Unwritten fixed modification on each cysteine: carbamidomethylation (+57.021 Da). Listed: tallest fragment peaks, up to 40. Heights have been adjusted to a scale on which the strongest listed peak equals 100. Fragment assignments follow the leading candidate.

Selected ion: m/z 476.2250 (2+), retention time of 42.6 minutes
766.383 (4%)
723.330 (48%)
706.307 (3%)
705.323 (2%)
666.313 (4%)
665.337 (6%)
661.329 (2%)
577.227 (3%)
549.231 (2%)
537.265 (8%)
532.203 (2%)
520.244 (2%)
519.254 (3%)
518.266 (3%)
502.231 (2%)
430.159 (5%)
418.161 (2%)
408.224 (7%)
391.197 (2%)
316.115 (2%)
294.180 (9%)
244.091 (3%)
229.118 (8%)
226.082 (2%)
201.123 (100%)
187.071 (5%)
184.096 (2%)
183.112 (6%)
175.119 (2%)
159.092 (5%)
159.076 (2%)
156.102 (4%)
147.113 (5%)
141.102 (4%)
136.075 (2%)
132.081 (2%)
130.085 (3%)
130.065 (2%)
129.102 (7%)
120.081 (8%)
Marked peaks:
F immonium	120.081
y(1)-H2O	129.102
y(1)-NH3	130.085
y(1)	147.113
int(GE-CO)	159.076
int(GE)	187.071
a(2)	201.123
int(EN-H2O)	226.082
b(2)	229.118
int(EN)	244.091
y(2)	294.180
int(GEE)	316.115
y(3)-NH3	391.197
y(3)	408.224
int(GEEN)	430.159
y(4)-H2O	519.254
y(4)-NH3	520.244
y(4)	537.265
y(5)	666.313
y(6)-H2O	705.323
y(6)-NH3	706.307
y(6)	723.330
Assignment: DLGEENFK [confident]
Molecular formula: C41H62N10O16; Calculated monoisotopic mass: 950.4345 Da; Precursor mass error: +1.0 ppm; Cleavages seen: 6 of 7; Protein's organism: Homo sapiens

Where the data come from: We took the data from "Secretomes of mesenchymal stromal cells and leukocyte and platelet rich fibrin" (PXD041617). Biological source: Homo sapiens. Conditions of this sample: material: L-PRF conditioned medium; extract: conditioned medium, 3 kDa ultrafiltration. Digestion protease: trypsin. Acquisition: HCD on LTQ Orbitrap Elite.